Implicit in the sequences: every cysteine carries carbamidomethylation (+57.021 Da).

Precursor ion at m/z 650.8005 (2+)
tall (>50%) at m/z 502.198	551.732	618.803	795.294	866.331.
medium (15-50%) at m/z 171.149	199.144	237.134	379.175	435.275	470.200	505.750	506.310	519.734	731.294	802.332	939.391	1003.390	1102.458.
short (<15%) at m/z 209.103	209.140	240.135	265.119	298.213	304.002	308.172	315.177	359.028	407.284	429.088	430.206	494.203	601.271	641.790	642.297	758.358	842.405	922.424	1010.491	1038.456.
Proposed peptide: VVVHAGEDDM[+15.9949]GR (confidence 0.99)
Monoisotopic mass: 1299.5877 Da | Share of listed intensity explained: 88% | Backbone bonds with an ion: 7 of 11 | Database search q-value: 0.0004 | Protein match: Superoxide dismutase [Cu-Zn] (SOD3, A0AAA9TFG3) | Species: Bos taurus | Neutral mass: 1299.586 Da | Peptide ends: one end was not made by the enzyme | Order not fixed by the main ion series: G6-D8, M10-R12
Ions assigned:
mz,ion
171.149,a2
199.144,b2
209.103,internal-HA
209.140,internal-VH-CO
237.134,internal-VH
298.213,b3
308.172,internal-VHA
315.177,y3-CH4SO
379.175,y3
430.206,y4-CH4SO
435.275,b4
470.200,y9-CH4SO^2
494.203,y4
502.198,y9^2
506.310,b5
519.734,y10-CH4SO^2
551.732,y10^2
601.271,y11^2
618.803,precursor-CH4SO^2
641.790,precursor-H2O^2
642.297,precursor-H2O^2 iso1
731.294,y7-CH4SO
795.294,y7
802.332,y8-CH4SO
866.331,y8
922.424,b9
939.391,y9-CH4SO
1003.390,y9
1038.456,y10-CH4SO
1102.458,y10

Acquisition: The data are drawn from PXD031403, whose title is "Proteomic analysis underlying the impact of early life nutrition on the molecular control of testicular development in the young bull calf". The sample is from Bos taurus. Digested with trypsin. How were the spectra acquired? On Q Exactive, using HCD.